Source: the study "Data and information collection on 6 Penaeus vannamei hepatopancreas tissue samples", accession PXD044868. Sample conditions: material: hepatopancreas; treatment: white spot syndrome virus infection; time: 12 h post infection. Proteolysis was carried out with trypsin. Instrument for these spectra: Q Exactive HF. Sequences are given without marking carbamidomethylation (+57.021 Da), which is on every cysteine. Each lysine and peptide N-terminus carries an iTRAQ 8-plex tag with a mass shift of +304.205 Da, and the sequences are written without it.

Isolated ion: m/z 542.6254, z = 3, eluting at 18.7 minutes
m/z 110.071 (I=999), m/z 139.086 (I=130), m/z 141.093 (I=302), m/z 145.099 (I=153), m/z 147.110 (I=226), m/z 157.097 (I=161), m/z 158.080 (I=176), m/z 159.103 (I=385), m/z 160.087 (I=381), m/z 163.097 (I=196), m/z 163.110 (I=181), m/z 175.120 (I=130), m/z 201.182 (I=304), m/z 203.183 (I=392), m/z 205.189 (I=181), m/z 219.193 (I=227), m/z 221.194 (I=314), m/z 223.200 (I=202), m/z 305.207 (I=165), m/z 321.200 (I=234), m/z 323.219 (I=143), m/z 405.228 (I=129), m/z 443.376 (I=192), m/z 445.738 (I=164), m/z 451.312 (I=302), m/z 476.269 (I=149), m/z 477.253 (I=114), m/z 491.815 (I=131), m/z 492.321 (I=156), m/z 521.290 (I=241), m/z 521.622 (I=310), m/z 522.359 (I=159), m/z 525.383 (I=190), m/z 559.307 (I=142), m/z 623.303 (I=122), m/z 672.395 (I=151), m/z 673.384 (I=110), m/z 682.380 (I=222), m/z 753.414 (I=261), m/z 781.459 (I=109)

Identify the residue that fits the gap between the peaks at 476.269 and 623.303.
Gap 147.034: methionine (M) with oxidation, residue mass 147.035.

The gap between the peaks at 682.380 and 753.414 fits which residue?
Spacing 71.034 -> alanine (A), residue mass 71.037.

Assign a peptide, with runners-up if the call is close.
{"GNM[+15.9949]IHACAK": "firm, 99%"}

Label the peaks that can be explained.
110.071 imm H; 521.622 precursor-CH4SO+++ 13C; 451.312 y1; 753.414 y4; 521.290 precursor-CH4SO+++; 682.380 y3; 305.207 tag ion; 445.738 y5++; 476.269 b2; 559.307 b3-CH4SO; 623.303 b3

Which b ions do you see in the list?
b2 and b3.